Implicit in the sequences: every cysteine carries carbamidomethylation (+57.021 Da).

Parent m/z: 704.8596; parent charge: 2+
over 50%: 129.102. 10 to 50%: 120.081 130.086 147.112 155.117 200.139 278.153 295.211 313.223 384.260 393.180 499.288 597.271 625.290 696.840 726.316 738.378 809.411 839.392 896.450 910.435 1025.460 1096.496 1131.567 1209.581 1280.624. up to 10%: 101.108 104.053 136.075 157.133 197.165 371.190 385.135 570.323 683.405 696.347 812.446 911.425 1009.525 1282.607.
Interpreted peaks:
147.11  y1 +K
278.15  y2 +M
393.18  y3 +D
597.27  y5 +GF
726.32  y6 +E
839.39  y7 +L
910.44  y8 +A
1025.46  y9 +D
1096.50  y10 +A
1209.58  y11 +I
1280.62  y12 +A
200.14  b2 +KA
313.22  b3 +I
384.26  b4 +A
499.29  b5 +D
570.32  b6 +A
683.41  b7 +L
812.45  b8 +E
1131.57  b11 +GFD
129.10  y1-18
130.09  y1-17
295.21  b3-18
101.11  a1
696.35  precursor-17^2+
371.19  int(AIAD)
104.05  imm M
120.08  imm F
Peptide: KAIADALEGFDMK
Estimated probability: 99%
Mods: none
Share of listed intensity explained: 78%
Backbone bonds with an ion: 11 of 12
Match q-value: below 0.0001
From protein: lipoate--protein ligase (BATR1942_02735, A0ABM5LUJ0)
Protein positions: 303-315
Precursor neutral mass: 1407.705 Da
Residues whose order the peaks leave open: G9-F10

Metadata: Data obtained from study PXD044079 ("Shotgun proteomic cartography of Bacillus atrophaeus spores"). This sample is of Bacillus atrophaeus ATCC 9372 origin. Sample details: strain: ATCC 9372; material: spores; extract: SDS-PAGE single band, trypsin digest. The proteins had been digested by trypsin. These spectra were measured on Q Exactive HF.